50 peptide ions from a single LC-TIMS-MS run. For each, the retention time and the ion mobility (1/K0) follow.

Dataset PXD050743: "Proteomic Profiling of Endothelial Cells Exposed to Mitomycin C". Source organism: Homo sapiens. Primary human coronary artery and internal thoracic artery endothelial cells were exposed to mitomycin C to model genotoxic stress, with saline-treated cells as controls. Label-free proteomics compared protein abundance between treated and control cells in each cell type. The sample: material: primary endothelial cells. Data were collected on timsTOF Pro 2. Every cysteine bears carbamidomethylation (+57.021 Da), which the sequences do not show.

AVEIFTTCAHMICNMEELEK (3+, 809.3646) RT 51.3 min; 1/K0 = 1.038
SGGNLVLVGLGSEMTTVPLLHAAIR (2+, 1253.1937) RT 61.0 min; 1/K0 = 1.474
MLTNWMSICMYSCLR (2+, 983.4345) RT 57.5 min; 1/K0 = 1.165
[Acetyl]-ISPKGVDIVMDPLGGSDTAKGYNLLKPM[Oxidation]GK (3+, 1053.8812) RT 44.7 min; 1/K0 = 1.330
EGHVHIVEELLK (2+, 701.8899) RT 29.8 min; 1/K0 = 1.022
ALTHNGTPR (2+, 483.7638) RT 6.0 min; 1/K0 = 0.834
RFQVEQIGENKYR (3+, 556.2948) RT 16.7 min; 1/K0 = 0.867
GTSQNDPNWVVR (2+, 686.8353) RT 20.0 min; 1/K0 = 0.955
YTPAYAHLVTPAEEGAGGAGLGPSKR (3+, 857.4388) RT 29.5 min; 1/K0 = 1.093
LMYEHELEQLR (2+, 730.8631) RT 29.6 min; 1/K0 = 1.051
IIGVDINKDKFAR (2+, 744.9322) RT 23.9 min; 1/K0 = 1.086
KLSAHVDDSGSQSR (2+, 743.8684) RT 6.6 min; 1/K0 = 0.992
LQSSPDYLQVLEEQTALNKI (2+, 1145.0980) RT 58.3 min; 1/K0 = 1.292
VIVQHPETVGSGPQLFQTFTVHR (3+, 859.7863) RT 42.5 min; 1/K0 = 1.102
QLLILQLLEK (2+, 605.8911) RT 62.0 min; 1/K0 = 0.933
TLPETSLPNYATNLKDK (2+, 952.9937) RT 31.1 min; 1/K0 = 1.262
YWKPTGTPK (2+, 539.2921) RT 12.0 min; 1/K0 = 0.903
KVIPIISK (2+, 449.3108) RT 19.2 min; 1/K0 = 0.788
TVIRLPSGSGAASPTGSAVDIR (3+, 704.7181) RT 32.5 min; 1/K0 = 0.895
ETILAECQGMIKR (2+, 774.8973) RT 24.0 min; 1/K0 = 1.079
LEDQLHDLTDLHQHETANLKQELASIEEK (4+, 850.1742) RT 42.6 min; 1/K0 = 1.078
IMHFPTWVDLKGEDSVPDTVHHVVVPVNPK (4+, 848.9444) RT 49.3 min; 1/K0 = 1.125
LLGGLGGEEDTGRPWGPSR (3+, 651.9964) RT 32.5 min; 1/K0 = 0.903
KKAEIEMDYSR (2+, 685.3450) RT 10.9 min; 1/K0 = 0.966
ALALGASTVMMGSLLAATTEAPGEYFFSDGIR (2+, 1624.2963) RT 63.9 min; 1/K0 = 1.498
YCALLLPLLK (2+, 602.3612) RT 58.9 min; 1/K0 = 0.926
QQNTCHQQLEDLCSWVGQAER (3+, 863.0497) RT 38.9 min; 1/K0 = 0.957
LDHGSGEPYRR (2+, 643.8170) RT 6.4 min; 1/K0 = 0.932
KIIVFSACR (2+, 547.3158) RT 21.1 min; 1/K0 = 0.878
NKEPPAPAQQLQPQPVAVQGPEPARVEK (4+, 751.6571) RT 24.3 min; 1/K0 = 1.007
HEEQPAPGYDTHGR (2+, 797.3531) RT 6.9 min; 1/K0 = 1.015
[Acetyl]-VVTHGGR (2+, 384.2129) RT 6.5 min; 1/K0 = 0.778
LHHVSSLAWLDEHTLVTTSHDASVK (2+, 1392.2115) RT 34.2 min; 1/K0 = 1.482
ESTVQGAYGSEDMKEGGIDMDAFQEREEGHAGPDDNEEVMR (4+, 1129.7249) RT 33.5 min; 1/K0 = 1.196
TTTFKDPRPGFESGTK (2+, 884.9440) RT 14.6 min; 1/K0 = 1.126
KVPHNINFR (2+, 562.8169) RT 11.0 min; 1/K0 = 0.885
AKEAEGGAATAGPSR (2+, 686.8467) RT 6.0 min; 1/K0 = 0.953
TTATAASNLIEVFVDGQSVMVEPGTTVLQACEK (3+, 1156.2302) RT 62.5 min; 1/K0 = 1.355
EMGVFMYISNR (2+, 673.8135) RT 46.3 min; 1/K0 = 0.964
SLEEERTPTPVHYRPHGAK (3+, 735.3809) RT 10.5 min; 1/K0 = 0.931
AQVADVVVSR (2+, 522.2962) RT 17.3 min; 1/K0 = 0.852
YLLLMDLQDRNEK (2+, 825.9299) RT 42.3 min; 1/K0 = 1.135
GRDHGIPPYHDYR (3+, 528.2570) RT 9.8 min; 1/K0 = 0.829
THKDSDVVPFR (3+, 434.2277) RT 14.0 min; 1/K0 = 0.749
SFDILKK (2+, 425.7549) RT 20.6 min; 1/K0 = 0.785
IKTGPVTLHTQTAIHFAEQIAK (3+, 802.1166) RT 37.7 min; 1/K0 = 1.055
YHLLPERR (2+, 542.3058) RT 12.5 min; 1/K0 = 0.879
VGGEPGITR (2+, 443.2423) RT 10.1 min; 1/K0 = 0.763
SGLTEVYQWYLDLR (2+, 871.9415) RT 60.5 min; 1/K0 = 1.103
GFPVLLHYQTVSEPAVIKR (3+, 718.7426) RT 43.0 min; 1/K0 = 0.997